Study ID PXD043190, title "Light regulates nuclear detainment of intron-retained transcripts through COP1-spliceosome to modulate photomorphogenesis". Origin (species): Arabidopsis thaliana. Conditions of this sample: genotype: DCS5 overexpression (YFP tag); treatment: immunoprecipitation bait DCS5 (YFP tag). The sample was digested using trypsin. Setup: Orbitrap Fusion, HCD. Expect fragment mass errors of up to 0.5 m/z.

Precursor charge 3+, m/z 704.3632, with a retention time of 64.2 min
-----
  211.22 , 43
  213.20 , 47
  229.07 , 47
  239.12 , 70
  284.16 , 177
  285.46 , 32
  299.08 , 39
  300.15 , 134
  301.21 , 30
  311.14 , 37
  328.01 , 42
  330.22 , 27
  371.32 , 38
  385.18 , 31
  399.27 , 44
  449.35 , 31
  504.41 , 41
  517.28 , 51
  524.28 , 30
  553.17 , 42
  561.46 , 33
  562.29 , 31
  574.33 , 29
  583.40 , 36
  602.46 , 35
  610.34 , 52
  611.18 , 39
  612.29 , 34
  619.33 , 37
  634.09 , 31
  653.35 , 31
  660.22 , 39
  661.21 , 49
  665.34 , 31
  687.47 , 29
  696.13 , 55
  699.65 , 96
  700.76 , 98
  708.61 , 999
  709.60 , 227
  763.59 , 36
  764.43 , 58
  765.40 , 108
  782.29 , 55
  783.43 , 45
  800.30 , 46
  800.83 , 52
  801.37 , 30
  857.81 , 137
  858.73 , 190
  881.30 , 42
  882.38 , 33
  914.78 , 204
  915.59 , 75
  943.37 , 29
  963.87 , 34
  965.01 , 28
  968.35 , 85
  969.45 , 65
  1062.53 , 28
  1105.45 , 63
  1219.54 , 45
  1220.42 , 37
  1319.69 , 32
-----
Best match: ALVLDAIPVNHSVEEFSDR
Match confidence: 0.99
Other contenders: none
Elemental formula: C93H147N25O31; Calculated mass: 2110.0695 Da; Precursor error: -0.8 ppm; Bond coverage: 13 of 18; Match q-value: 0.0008; Observed mass: 2110.068 Da; Specificity: one end was not made by the enzyme; Stretches of unproven order: A1-L2, P8-V9, F16-R19
Annotation:
284.16 → b3
524.28 → y4
553.17 → y9++
583.40 → b6
610.34 → y10++
653.35 → y5
665.34 → b13++
699.65 → y12-H2O++ or y12-NH3++
708.61 → y12++
782.29 → y6
800.30 → y14++
857.81 → y15++
881.30 → y7
914.78 → y16++
963.87 → y17++
968.35 → y8
969.45 → y8 iso1
1105.45 → y9
1219.54 → y10
1220.42 → y10 iso1